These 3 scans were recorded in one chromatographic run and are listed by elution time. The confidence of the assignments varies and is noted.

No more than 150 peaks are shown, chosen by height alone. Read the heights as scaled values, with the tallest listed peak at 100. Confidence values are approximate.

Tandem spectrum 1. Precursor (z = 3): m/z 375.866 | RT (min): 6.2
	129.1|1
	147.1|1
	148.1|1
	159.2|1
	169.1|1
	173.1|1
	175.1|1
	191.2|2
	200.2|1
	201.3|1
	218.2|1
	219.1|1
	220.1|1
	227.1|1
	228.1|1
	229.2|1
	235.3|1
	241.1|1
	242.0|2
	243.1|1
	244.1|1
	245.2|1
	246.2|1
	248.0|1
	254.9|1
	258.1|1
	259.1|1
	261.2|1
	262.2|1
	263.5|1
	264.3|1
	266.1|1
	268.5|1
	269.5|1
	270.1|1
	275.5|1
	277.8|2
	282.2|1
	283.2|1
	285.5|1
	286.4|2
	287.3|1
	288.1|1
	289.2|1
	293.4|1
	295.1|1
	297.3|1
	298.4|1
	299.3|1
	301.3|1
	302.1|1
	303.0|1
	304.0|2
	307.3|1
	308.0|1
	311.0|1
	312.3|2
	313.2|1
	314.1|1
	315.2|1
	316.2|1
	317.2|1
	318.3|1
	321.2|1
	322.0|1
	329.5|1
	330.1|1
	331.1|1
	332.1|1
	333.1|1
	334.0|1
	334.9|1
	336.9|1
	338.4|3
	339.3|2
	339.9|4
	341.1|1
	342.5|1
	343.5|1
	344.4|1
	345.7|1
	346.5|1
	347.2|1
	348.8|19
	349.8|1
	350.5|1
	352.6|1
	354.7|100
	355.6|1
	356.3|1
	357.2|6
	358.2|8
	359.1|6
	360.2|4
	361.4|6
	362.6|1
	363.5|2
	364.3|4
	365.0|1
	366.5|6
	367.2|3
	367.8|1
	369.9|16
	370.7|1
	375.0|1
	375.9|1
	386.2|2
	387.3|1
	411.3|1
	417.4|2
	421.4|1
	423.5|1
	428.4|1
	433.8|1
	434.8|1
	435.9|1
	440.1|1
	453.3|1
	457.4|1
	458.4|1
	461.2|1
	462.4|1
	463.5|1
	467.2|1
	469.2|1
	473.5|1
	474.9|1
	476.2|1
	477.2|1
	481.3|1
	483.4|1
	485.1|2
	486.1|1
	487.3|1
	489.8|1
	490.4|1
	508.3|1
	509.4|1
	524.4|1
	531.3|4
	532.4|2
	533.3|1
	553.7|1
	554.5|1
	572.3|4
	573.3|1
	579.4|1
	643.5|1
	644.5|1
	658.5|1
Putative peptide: TRKPASM[Oxidation]YR
Estimated probability: 70%
Peak identities: a3 358.2; parent-H2O+++ 369.9; b3 386.2; b3 isotope 387.3; y4 572.3; y4 isotope 573.3

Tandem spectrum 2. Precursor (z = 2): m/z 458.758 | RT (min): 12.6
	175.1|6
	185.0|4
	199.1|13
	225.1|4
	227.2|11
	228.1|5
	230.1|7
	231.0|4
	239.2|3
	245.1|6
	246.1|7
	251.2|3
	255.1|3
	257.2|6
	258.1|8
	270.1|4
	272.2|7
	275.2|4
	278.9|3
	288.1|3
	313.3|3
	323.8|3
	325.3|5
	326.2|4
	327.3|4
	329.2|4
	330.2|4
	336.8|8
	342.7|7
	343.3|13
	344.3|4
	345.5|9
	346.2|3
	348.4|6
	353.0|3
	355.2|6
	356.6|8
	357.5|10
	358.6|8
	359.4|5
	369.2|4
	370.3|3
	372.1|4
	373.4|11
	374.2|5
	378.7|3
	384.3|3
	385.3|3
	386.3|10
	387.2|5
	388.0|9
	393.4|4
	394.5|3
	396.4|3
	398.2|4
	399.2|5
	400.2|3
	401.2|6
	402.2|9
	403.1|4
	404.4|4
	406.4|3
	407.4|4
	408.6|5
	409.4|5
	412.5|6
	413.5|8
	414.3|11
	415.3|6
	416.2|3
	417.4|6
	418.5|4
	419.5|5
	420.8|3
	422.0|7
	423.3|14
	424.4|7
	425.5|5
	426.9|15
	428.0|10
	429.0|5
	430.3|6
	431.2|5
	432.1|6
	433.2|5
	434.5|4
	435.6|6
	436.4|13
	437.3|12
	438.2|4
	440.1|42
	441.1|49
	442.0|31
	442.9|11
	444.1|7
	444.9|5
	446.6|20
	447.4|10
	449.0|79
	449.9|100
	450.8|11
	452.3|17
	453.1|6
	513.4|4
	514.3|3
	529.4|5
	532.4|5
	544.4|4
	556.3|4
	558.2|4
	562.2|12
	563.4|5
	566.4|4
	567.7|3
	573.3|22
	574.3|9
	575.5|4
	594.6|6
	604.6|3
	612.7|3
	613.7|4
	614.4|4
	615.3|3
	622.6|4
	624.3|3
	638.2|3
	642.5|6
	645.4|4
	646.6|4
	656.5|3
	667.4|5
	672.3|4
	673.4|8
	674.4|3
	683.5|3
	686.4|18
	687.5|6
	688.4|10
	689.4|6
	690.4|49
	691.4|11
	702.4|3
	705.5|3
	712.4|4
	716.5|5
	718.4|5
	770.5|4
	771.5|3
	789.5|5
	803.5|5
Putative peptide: unidentified

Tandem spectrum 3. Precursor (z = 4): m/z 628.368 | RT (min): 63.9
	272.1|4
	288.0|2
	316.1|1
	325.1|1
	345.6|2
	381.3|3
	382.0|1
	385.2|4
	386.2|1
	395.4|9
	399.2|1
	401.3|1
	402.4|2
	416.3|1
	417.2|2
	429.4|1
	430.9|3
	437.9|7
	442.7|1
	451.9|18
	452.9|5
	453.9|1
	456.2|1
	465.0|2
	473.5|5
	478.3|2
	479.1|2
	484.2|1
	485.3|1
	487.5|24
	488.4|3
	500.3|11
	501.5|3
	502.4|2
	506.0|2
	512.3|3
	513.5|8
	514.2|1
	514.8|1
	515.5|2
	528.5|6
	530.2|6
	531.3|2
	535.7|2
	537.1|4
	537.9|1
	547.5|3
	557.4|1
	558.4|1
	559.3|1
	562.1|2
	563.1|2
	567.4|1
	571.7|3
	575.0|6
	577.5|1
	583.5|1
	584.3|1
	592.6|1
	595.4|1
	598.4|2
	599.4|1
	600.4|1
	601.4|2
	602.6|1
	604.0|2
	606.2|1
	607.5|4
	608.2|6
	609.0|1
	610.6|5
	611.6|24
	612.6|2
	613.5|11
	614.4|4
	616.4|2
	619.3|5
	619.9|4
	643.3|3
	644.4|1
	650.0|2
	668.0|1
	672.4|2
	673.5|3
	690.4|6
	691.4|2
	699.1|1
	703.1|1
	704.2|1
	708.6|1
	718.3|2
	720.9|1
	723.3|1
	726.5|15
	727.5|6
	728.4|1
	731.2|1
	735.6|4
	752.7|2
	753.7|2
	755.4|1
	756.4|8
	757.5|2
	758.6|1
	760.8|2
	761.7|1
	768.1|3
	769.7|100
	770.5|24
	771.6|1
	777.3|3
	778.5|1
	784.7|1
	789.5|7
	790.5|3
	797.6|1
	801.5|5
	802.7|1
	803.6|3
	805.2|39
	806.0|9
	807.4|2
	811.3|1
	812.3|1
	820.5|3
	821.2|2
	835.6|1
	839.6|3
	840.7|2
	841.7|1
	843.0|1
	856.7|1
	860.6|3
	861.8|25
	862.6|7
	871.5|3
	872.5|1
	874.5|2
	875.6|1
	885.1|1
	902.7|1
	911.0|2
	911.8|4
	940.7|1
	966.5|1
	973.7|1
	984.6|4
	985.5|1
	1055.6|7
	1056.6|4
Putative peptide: GHTPLLAVLAPNLPVKPSTLMVNK
Estimated probability: 90%
Peak identities: b8++ 395.4; b9++ 451.9; b10++ 487.5; y14+++ 513.5; b6 619.3; b7 690.4; b7 isotope 691.4; y14++ 769.7; b8 789.5; b8 isotope 790.5; y15++ 805.2; y16++ 861.8; y8-H2O 871.5; y8-H2O isotope 872.5

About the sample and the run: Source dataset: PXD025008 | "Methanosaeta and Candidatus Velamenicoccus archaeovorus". Recorded for this sample: run type: fraction series; organism: Methanosaeta and Candidatus Velamenicoccus archaeovorus (enrichment culture); material: cells; medium: methanogenic medium with limonene as carbon source; fraction: gel slice 10. Digestion of the proteins employed trypsin. Instrument: LTQ Orbitrap Velos (fragmentation by CID). Expect fragment mass errors of up to 0.5 m/z.